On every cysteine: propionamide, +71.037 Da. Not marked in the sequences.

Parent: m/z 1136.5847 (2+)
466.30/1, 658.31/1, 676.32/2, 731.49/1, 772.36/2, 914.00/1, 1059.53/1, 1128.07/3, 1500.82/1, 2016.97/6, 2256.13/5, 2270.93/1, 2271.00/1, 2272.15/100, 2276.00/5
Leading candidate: TSQGNAVNPVWEEEPIVFKK [60%]
Fragment annotation:
m/z 658.31: b7
m/z 731.49: y6
m/z 772.36: b8
m/z 1128.07: precursor-NH3++
m/z 1500.82: y12
m/z 2272.15: precursor

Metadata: The specimen is from Homo sapiens. Sample conditions: material: cerebral cortex; clinical group: Alzheimer disease; extract: sarkosyl-insoluble fraction. The peptides come from proteins digested with trypsin. Instrument = timsTOF Pro.